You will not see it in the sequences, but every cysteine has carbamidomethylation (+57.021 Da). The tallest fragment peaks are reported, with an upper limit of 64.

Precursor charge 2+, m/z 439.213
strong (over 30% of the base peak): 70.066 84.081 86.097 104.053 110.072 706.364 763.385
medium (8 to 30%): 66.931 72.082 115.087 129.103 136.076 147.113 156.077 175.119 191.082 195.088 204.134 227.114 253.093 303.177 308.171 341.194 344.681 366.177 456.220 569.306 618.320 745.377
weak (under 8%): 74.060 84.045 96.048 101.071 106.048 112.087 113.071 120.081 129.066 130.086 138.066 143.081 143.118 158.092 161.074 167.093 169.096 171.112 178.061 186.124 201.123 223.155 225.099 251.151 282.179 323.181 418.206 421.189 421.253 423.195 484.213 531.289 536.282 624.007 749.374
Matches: {"AGMSLDQR": "99%"}
Modified residues: none
Chemical formula: C34H60N12O13S
Monoisotopic mass: 876.4124 Da
Backbone bonds with an ion: 6 of 7
Measured neutral mass: 876.411 Da
Peak identities:
* 175.12 = y1
* 303.18 = y2
* 418.21 = y3
* 531.29 = y4
* 618.32 = y5
* 129.07 = b2
* 158.09 = y1-NH3
* 366.18 = y6-H2O++
* 101.07 = a2
* 84.05 = imm Q-NH3
* 86.10 = imm L/I
* 104.05 = imm M
* 112.09 = imm R-NH3

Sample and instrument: Sample: Streptomyces rimosus subsp. rimosus. Sample details: material: cells. Digestion protease: trypsin. These spectra were measured on Q Exactive HF. The software merged each recognised isotope cluster into one peak at charge 1.